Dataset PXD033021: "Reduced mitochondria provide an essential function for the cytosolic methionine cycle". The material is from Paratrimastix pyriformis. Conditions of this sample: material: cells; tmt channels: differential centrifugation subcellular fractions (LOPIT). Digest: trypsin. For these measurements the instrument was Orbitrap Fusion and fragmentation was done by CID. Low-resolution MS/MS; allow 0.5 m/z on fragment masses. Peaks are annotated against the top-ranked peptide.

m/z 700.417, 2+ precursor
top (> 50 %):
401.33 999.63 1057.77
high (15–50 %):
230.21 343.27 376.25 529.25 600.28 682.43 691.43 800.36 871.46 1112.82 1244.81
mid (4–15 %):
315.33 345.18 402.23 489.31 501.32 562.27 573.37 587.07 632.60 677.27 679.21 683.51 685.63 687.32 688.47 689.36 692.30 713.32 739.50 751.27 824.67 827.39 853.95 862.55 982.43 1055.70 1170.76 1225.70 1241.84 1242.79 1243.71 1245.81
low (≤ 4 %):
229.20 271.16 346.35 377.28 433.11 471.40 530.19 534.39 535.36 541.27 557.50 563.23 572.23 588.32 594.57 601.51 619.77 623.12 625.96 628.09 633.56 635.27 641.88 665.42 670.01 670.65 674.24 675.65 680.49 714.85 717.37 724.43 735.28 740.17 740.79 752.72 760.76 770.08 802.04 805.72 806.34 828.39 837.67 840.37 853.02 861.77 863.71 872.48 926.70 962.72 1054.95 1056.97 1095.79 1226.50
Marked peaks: [(401.33, "y3"), (573.37, "y5"), (687.32, "y6"), (800.36, "y7"), (871.46, "y8"), (1057.77, "y9"), (343.27, "b1"), (529.25, "b2"), (600.28, "b3"), (713.32, "b4"), (827.39, "b5"), (999.63, "b7"), (1112.82, "b8"), (1225.70, "b9"), (271.16, "y2-17"), (982.43, "b7-17"), (315.33, "a1"), (501.32, "a2"), (691.43, "p-18^2"), (402.23, "y3 M+1"), (530.19, "b2 M+1"), (828.39, "b5 M+1"), (872.48, "y8 M+1"), (1226.50, "b9 M+1")]
Ranked matches:
* (+229.16)-IWALNGDLLR (prob. 99%)
Mods: a TMT 6/10/11-plex tag on the N-terminus; Elemental formula: C62[13C]4H107N16[15N]O16; Calculated mass: 1398.8186 Da; Bonds covered: 8 of 9; From protein: Transducin family protein / WD-40 repeat family protein (PAPYR_3834, A0ABQ8UMS8); Residues: 276-285; Species: Paratrimastix pyriformis; Precursor neutral mass: 1398.819 Da; Residues whose order the peaks leave open: G6-D7